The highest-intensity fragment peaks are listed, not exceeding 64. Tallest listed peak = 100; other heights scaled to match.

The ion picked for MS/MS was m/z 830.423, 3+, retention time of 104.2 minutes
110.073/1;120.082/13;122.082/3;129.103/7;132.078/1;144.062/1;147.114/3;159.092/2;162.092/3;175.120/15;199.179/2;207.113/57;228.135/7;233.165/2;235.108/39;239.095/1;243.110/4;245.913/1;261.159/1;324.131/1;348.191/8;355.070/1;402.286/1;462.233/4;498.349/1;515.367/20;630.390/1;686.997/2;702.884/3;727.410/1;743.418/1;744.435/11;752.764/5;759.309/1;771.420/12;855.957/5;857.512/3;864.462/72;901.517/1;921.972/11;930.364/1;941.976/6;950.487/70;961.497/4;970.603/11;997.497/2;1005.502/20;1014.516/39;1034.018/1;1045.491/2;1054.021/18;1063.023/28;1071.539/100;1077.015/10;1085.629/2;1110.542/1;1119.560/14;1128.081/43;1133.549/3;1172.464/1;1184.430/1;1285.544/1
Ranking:
* SFINQGDWGNREDLINDLVKR [99%]
Modified residues: none
Molecular formula: C108H169N33O35
Theoretical neutral mass: 2488.2459 Da
Explained intensity: 88%
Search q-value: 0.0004
Measured neutral mass: 2488.247 Da
Fragment ions: {"120.082": "imm F", "159.092": "imm W", "175.120": "y_1", "207.113": "a_2", "228.135": "int IN", "233.165": "int FI-CO", "235.108": "b_2", "243.110": "int NQ", "261.159": "int FI", "348.191": "b_3", "402.286": "y_3", "462.233": "b_4", "515.367": "y_4", "630.390": "y_5", "727.410": "y_6-NH3", "744.435": "y_6", "771.420": "y_13++", "855.957": "y_14-NH3++", "857.512": "y_7", "864.462": "y_14++", "921.972": "y_15++", "941.976": "y_16-NH3++", "950.487": "y_16++", "970.603": "y_8", "1005.502": "y_17-H2O++", "1014.516": "y_17++", "1063.023": "y_18-NH3++", "1071.539": "y_18++", "1085.629": "y_9", "1119.560": "y_19-NH3++", "1128.081": "y_19++"}

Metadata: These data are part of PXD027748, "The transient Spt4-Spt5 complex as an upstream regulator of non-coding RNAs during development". The sample was obtained from Paramecium tetraurelia. Recorded for this sample: material: whole-cell extract; time: beginning of sexual cycle (meiosis); medium: WGP medium, then starved; extract: anti-FLAG immunoprecipitate. Digestion of the proteins employed trypsin. Mass spectrometer: Q Exactive.